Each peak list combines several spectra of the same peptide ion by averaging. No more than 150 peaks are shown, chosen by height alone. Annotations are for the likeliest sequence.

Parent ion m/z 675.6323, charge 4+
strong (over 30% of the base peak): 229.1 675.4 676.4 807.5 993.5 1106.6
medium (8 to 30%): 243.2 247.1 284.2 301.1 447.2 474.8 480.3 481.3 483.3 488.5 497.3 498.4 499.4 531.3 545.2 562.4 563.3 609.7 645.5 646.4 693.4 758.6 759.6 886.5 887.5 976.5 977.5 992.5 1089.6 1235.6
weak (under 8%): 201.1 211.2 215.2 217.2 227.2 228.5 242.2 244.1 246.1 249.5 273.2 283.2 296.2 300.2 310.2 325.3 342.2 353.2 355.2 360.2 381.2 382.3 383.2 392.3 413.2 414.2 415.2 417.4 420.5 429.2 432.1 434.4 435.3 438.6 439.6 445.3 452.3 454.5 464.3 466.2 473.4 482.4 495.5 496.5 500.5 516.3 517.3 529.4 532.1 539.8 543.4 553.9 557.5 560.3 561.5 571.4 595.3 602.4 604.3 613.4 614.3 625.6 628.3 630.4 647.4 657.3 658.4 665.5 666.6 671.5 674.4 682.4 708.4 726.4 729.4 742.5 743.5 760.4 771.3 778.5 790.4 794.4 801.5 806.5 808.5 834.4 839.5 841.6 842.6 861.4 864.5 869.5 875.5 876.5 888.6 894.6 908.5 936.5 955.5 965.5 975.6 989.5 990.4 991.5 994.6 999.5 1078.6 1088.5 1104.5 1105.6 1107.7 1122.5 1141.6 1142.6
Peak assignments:
y4-18	480.3
y4	498.4
y4 M+1	499.4
b5	557.5
y5	645.5
b7	742.5
b7 M+1	743.5
y6	758.6
y6 M+1	759.6
y21^3+	790.4
b8	841.6
y7	886.5
b9	955.5
Sequence: L(+6.02)IVKPNAVNGELSEDDIQLFPLLR (90%)
Modified residues: a heavy SILAC label on L1
Chemical formula: C116[13C]6H201N31O37
Monoisotopic mass: 2698.5001 Da
Explained intensity: 12%
Protein's organism: Escherichia coli

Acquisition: The sample comes from Escherichia coli. Fragmentation was carried out by HCD. Fragments were measured at unit resolution, so match them within 0.5 m/z.